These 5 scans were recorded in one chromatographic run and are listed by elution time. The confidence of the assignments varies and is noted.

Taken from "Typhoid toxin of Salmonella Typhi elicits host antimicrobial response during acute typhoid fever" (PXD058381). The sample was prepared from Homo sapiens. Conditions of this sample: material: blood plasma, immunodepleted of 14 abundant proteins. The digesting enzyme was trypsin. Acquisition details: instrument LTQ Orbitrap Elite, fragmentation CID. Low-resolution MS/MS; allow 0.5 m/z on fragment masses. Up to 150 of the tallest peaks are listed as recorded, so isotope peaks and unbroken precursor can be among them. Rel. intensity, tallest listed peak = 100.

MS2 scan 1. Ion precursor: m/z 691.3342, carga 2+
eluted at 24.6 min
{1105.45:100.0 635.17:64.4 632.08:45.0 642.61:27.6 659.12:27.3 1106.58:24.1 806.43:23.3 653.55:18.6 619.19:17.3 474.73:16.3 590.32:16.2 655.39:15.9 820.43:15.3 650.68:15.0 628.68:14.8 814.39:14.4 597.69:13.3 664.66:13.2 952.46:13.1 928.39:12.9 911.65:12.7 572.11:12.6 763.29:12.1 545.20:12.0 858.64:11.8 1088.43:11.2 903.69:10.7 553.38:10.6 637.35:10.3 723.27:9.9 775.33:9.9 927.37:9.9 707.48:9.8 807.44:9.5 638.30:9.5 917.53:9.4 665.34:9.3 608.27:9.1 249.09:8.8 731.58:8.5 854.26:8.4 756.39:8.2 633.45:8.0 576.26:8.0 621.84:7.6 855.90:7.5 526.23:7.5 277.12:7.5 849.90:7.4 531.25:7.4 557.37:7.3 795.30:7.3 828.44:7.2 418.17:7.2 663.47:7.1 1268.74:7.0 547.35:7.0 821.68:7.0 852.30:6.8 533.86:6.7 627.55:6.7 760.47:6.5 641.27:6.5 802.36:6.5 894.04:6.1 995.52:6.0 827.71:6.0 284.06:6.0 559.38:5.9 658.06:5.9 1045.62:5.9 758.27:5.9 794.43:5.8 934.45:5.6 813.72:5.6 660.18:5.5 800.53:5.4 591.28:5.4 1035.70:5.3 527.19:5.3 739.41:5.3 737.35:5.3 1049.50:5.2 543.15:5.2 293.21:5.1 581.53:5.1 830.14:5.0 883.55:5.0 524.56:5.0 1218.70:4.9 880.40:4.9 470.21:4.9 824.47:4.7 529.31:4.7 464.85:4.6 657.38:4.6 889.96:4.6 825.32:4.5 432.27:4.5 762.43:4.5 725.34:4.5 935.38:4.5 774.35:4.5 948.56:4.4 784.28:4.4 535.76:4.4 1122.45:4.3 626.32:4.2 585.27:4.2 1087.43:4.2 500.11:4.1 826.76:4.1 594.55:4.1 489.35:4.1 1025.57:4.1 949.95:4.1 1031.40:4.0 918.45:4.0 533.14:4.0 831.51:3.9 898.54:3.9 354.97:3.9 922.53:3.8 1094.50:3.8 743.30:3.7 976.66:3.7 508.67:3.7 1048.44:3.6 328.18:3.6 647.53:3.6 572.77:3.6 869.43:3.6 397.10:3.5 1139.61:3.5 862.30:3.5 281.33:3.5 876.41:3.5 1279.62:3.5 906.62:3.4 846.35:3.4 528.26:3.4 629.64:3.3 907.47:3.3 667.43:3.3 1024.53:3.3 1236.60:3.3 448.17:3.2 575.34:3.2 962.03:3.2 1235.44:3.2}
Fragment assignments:
y5+: 590.32
y7+ +DT: 806.43
y8+ +Q: 934.45
y9+ +N: 1048.44
y10+ +G: 1105.45
y10++: 553.38
y11++ +Y: 635.17
b2+ +IY: 277.12
b4+ +GN: 448.17
b5+ +Q: 576.26
b10+: 1122.45
y10-NH3+: 1088.43
b7-H2O+: 774.35
b7-NH3+: 775.33
a2+: 249.09
y5+ M+1: 591.28
y7+ M+1: 807.44
y10+ M+1: 1106.58
Matches:
- IYGNQDTS[Formyl]SQLK: 45%
- IYGNQDTSS[Formyl]QLK: 40%
- IYGNQDT[Formyl]SSQLK: 5%
Localization is not certain.

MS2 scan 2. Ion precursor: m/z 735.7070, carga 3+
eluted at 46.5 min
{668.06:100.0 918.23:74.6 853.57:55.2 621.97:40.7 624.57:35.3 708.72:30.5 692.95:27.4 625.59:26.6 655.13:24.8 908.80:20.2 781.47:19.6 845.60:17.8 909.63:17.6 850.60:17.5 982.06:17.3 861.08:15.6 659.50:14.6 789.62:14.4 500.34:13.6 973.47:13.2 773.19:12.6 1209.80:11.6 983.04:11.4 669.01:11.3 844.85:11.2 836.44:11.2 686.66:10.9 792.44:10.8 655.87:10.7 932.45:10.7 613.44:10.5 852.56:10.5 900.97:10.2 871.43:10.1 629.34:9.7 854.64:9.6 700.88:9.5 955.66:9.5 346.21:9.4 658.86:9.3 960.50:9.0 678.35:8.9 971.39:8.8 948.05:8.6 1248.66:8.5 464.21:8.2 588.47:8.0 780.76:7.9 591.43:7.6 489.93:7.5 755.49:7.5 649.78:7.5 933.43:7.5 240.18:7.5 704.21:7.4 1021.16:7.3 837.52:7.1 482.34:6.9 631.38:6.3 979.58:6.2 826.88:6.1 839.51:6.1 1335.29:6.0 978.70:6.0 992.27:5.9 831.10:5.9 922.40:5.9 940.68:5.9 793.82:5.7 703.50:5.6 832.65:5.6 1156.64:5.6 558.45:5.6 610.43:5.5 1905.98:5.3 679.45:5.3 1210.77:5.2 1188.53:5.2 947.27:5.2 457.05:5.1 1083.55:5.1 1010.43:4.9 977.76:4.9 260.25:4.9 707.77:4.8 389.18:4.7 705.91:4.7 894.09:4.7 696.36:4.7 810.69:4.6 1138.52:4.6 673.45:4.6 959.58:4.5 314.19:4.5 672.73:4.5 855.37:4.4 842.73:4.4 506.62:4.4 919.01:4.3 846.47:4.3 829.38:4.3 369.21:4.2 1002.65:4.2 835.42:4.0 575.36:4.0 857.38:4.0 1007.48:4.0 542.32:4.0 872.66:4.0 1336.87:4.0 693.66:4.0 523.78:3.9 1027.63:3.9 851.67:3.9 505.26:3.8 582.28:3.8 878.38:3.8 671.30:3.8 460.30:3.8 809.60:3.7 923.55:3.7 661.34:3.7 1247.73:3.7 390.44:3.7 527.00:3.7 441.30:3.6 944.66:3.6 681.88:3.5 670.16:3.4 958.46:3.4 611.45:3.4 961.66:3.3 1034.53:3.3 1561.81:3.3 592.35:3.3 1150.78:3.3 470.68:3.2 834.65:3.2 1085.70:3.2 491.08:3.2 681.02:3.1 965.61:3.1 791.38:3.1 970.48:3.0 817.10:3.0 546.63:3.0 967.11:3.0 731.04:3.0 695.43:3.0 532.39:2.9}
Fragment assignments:
y2+ +LK: 260.25
y5+ +LQS: 588.47
y7+ +DF: 850.60
y8+ +K: 978.70
y11+ +PGN[Deamidated]: 1247.73
y11++: 624.57
y12++ +S: 668.06
y14++ +QD: 789.62
y15++ +Q: 853.57
y16++ +E: 918.23
y17++ +K: 982.06
y17+++: 655.13
y18+++ +L: 692.95
b4+: 500.34
b7+ +QQD: 871.43
b8+ +S: 958.46
b12++: 678.35
y8-H2O+: 960.50
y12-H2O++: 658.86
y7+ M+1: 851.67
y8-H2O+ M+1: 961.66
Matches:
- ELKEQQDSPGN[Deamidated]KDFLQSLK: 95%
Mods: deamidation on N11 | Formula: C95H153N25O35 | Intensity explained: 34% | Backbone bonds with an ion: 11 of 18 | Order taken from the database: Q6-D7, P9-N11, D13-F14, L15-S17, L18-K19

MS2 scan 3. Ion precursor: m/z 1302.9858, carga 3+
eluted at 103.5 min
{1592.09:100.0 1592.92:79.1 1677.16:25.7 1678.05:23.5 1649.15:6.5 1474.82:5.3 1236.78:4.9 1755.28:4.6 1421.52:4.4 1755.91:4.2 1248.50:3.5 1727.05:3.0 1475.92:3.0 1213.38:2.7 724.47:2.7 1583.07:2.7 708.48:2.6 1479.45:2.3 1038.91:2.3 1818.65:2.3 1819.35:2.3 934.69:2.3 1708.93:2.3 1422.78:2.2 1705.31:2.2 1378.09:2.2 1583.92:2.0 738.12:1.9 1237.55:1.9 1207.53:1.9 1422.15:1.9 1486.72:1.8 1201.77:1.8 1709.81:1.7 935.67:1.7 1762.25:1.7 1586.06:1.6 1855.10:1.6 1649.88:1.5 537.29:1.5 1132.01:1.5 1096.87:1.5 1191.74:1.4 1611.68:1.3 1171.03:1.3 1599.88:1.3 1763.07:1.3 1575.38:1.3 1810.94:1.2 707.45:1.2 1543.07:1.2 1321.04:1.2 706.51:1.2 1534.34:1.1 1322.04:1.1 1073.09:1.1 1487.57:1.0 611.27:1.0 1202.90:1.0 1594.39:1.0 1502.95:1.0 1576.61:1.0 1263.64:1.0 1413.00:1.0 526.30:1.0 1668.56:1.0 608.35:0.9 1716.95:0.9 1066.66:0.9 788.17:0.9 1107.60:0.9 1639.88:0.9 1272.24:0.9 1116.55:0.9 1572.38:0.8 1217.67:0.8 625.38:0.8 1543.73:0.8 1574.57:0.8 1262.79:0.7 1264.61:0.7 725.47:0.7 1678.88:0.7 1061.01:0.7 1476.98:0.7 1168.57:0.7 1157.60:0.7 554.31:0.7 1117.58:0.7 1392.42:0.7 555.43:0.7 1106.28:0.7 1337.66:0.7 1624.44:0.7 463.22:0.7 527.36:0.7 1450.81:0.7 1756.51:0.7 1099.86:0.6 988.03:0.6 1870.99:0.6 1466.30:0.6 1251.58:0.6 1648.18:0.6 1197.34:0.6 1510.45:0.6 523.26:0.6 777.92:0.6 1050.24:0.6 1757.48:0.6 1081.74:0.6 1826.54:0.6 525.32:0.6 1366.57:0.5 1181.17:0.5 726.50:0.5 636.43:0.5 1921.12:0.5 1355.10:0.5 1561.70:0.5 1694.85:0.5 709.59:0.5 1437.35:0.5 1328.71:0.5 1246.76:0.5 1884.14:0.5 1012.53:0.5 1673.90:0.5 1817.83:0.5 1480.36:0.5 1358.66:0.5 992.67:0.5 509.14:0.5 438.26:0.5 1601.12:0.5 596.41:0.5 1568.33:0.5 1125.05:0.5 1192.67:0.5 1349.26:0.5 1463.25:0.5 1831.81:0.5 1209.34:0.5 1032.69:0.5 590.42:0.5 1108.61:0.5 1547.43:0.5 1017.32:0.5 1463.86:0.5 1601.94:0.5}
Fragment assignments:
y6+: 708.48
y8+ +PE: 934.69
y18++: 1038.91
y22++: 1248.50
y24++ +IF: 1378.09
y26++ +DS: 1479.45
y28++ +PE: 1592.09
y30++ +GI: 1677.16
y31++ +V: 1727.05
y32++ +G: 1755.28
y33++ +Q: 1819.35
y33+++: 1213.38
b8+: 724.47
b27++: 1422.78
b32++: 1705.31
b34++ +LI: 1818.65
y6+ M+1: 709.59
b8+ M+1: 725.47
y8+ M+1: 935.67
Matches:
- VVAQGVGIPEDSIFTMADRGEC[Carbamidomethyl]VPGEQ[Deamidated]EPEPILIPR: 50%

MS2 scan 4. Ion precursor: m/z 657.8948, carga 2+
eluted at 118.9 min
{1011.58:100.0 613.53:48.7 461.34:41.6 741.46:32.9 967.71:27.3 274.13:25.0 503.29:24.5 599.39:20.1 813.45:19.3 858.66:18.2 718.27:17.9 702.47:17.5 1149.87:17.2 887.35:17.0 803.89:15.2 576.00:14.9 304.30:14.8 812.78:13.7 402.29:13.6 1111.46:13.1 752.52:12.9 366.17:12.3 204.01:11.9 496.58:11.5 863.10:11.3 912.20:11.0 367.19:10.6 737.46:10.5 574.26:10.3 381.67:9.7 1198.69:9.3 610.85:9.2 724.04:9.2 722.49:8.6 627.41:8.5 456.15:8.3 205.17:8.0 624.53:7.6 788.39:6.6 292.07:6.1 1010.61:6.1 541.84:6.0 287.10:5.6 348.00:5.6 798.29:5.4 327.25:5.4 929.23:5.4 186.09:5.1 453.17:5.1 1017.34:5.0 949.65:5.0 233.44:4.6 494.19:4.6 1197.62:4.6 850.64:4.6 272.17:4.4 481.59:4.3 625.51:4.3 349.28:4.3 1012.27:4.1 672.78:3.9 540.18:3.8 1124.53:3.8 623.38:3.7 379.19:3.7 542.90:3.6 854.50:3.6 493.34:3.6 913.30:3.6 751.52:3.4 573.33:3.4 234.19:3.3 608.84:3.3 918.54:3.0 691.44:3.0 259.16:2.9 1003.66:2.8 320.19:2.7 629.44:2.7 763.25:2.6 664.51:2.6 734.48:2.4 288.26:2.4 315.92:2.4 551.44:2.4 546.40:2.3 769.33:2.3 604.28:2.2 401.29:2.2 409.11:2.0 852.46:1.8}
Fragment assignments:
y2+ +WV: 304.30
y5+ +PLV: 613.53
y6+ +K: 741.46
y7+ +I: 854.50
y8+ +I: 967.71
b4+: 461.34
b5+ +I: 574.26
b6+ +K: 702.47
b9+ +PLV: 1011.58
b10+ +W: 1197.62
b10++: 599.39
a3+: 320.19
a5+: 546.40
Matches:
- [Formyl]-GYVIIKPLVWV: 85%
Mods: formylation on the N-terminus | Formula: C67H103N13O14 | Intensity explained: 36% | Backbone bonds with an ion: 6 of 10 | Order taken from the database: G1-V3, P7-V9

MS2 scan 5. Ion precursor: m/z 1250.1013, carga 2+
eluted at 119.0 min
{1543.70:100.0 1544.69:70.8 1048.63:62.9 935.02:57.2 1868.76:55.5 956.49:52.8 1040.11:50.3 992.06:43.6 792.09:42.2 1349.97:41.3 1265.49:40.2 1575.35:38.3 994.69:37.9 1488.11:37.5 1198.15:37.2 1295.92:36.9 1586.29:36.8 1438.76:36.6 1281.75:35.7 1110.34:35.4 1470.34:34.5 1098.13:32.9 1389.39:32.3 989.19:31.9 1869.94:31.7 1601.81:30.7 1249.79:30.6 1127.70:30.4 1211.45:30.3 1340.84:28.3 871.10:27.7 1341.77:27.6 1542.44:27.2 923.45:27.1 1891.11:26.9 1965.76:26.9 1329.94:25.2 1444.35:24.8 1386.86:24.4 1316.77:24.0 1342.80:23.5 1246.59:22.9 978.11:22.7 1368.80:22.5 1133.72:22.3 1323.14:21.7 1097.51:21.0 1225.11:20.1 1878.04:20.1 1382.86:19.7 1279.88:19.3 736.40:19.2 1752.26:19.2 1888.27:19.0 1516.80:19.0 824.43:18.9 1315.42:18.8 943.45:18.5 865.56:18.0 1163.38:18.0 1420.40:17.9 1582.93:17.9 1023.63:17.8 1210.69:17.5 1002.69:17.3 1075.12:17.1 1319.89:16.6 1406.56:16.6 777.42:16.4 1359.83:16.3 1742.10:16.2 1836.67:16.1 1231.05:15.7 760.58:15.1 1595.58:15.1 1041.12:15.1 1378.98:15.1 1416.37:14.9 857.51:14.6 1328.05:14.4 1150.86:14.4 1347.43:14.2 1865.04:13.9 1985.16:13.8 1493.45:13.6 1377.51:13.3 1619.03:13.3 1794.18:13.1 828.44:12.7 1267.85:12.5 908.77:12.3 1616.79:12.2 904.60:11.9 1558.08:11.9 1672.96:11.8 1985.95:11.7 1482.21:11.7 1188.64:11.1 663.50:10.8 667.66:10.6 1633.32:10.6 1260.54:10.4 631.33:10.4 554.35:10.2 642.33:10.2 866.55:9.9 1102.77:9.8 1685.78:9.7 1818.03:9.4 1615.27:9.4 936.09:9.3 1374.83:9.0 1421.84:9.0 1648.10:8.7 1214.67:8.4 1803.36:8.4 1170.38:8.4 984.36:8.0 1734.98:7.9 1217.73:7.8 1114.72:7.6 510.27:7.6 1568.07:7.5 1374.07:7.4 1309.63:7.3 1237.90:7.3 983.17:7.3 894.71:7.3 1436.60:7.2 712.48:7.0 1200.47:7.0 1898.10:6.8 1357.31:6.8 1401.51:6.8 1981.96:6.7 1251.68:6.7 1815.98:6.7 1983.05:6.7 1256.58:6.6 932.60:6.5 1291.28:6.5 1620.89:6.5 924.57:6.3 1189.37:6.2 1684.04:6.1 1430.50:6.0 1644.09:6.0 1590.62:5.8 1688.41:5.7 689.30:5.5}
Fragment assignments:
y6+: 631.33
y7+ +E: 760.58
y9+ +PV: 956.49
y15+: 1616.79
y17+ +TF: 1865.04
b6+: 736.40
b13+: 1543.70
b16+ +PVE: 1868.76
b16++: 935.02
b17+ +L: 1981.96
a8+: 984.36
a10+: 1200.47
b13+ M+1: 1544.69
b16+ M+1: 1869.94
b17+ M+1: 1983.05
Matches:
- [Formyl]-SWVPHTFESELSDPVELLVAES: 35%